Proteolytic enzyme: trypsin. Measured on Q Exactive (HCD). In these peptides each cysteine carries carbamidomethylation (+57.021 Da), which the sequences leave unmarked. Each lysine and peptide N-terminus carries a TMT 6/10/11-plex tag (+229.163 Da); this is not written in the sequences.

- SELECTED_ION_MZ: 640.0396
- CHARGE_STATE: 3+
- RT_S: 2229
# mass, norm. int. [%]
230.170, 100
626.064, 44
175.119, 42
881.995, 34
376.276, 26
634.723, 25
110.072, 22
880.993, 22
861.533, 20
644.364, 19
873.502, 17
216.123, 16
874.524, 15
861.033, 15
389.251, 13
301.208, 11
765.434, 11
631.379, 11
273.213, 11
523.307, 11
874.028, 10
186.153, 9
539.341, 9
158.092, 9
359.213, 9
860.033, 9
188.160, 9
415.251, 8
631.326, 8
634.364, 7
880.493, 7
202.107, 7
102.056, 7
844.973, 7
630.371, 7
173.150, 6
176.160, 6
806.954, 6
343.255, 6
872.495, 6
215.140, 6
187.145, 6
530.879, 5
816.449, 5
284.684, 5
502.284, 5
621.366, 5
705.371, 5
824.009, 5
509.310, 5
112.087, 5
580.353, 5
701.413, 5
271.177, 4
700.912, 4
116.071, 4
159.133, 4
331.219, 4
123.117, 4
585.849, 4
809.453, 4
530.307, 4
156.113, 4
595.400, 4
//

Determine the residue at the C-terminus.
The residue is arginine (R).

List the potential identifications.
1. ANSEGKLELETLR (confidence 99%)

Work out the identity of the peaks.
102.056 -> imm E | 112.087 -> imm R-NH3 | 158.092 -> y1-NH3 | 175.119 -> y1 | 230.170 -> cleaved tag | 271.177 -> y2-NH3 | 273.213 -> a1 | 301.208 -> b1 | 389.251 -> y3 | 415.251 -> b2 | 502.284 -> b3 | 523.307 -> b6++ | 631.326 -> b4 | 631.379 -> y5 | 634.364 -> parent-NH3+++ | 644.364 -> b8++ | 700.912 -> b9++ | 701.413 -> b9++ 13C | 765.434 -> b10++ | 806.954 -> b11-H2O++ | 809.453 -> y12++ | 872.495 -> b12++ | 873.502 -> y7

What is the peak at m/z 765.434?
The peak at m/z 765.434 is b10++: the first 10 residues (ANSEGKLELE), charge 2+.

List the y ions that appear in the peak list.
y1, y3, y5, y7 and y12.

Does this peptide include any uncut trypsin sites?
Yes; the enzyme missed 1, after K6.